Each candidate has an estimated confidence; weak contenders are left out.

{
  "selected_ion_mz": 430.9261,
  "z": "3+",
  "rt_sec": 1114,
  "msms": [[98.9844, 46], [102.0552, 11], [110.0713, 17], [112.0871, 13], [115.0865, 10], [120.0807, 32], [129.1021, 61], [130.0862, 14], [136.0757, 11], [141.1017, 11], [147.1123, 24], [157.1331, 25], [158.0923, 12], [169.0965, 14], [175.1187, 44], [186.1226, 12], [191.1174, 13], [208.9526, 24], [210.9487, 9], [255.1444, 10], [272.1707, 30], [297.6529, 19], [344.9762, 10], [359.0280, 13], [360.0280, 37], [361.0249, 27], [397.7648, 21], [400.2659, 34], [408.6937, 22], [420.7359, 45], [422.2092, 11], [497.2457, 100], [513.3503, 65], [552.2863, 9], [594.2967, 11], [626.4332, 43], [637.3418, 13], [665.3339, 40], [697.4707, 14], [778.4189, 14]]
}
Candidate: RPGADPALLKPR
Estimated probability: 0.99
Modifications: none
Elemental formula: C57H99N19O15
Cleavages seen: 7 of 11
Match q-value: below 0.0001
Taxon: Rattus norvegicus
Neutral mass: 1289.756 Da
Residues the ladder does not order: R1-D5
Labelled peaks: 497.2457 = b5, 513.3503 = y4, 175.1187 = y1, 626.4332 = y5, 665.3339 = b7, 400.2659 = y3, 272.1707 = y2, 397.7648 = y7^2, 297.6529 = b6^2, 169.0965 = int PA, 697.4707 = y6, 778.4189 = b8, 112.0871 = R-NH3 immonium, 637.3418 = a7, 158.0923 = y1-NH3, 141.1017 = int PA-CO, 594.2967 = b6, 255.1444 = y2-NH3

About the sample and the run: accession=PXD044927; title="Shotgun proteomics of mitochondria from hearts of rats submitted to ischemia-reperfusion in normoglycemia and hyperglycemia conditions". Organism: Rattus norvegicus. Conditions of this sample: material: cardiac mitochondria; treatment: ex vivo ischemia-reperfusion; medium: hyperglycemic Krebs-Henseleit buffer. The sample was digested using trypsin. The data come from Q Exactive HF.